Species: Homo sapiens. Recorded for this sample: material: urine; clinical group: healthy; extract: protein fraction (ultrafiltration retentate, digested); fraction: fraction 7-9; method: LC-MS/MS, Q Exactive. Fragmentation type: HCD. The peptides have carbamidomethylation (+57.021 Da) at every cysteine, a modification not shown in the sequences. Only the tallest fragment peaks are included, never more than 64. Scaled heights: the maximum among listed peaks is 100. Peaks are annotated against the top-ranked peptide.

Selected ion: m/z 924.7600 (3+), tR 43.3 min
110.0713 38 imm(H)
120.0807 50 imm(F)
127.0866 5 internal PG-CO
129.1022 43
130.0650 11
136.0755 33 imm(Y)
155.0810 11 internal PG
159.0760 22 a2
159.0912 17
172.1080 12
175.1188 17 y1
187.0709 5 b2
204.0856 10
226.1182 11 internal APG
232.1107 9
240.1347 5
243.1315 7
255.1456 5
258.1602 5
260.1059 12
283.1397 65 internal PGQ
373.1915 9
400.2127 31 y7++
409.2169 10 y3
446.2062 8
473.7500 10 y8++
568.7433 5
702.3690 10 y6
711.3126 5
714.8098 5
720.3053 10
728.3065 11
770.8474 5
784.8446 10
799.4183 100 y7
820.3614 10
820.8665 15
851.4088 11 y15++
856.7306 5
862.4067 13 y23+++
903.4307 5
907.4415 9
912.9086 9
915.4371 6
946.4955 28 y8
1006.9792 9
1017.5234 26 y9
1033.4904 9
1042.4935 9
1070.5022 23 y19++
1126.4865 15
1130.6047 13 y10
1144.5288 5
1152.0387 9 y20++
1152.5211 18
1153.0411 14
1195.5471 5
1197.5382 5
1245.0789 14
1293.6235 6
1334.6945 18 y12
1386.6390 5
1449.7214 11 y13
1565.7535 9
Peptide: DAPGQYGAYFHDDGFLAFPGHVFSR with an M+1 precursor
Confidence: 85%
Runners-up: none
Modifications: none | Elemental formula: C130H171N33O36 | Calculated mass: 2770.2564 Da | Protein: Basement membrane-specific heparan sulfate proteoglycan core protein (HSPG2, P98160) | Observed mass: 2771.258 Da (M+1 peak) | Residues the ladder does not order: D1-A2, P3-Q5, G7-F10, H11-D12, G14-F15, G20-V22, F23-S24